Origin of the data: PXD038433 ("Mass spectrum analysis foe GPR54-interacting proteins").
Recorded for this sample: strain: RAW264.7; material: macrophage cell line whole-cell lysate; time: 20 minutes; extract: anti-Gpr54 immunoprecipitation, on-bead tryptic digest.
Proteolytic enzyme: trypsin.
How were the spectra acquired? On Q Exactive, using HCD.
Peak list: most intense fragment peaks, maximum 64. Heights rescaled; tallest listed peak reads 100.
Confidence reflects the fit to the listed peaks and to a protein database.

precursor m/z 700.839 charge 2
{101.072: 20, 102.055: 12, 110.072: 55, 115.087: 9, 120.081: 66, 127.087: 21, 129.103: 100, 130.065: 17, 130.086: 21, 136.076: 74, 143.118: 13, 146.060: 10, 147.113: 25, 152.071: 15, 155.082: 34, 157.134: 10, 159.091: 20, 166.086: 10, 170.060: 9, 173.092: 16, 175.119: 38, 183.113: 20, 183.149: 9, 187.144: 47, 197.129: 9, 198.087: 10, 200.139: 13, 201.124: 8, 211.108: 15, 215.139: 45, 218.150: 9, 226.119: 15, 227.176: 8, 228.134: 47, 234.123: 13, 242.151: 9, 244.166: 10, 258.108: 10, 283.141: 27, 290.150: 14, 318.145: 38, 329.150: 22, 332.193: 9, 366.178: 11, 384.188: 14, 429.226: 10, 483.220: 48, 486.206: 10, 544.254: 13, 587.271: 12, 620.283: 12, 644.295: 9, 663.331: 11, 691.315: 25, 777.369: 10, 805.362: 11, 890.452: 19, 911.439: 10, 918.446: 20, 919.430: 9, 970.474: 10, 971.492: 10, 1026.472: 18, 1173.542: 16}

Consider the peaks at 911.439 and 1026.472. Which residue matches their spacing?
The match is aspartate (D): gap 115.033, residue mass 115.027.

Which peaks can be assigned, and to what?
110.072 → imm H
120.081 → imm F
136.076 → imm Y
166.086 → y1
200.139 → a2
211.108 → b2-NH3
228.134 → b2
318.145 → int PGY
329.150 → y2
429.226 → int KYH
483.220 → y4
544.254 → int DKYH
587.271 → y9++
620.283 → y5
644.295 → y10++
890.452 → a7
911.439 → y7
918.446 → b7
1026.472 → y8
1173.542 → y9

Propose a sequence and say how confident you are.
INFDKYHPGYF
Probability correct: 99%

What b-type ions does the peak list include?
b2 and b7.

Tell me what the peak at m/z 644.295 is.
m/z 644.295 represents y10++, namely the last 10 residues (NFDKYHPGYF), charge 2+.

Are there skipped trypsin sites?
Total missed: 1 (after K5).

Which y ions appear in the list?
y1, y2, y4, y5, y7, y8, y9 and y10.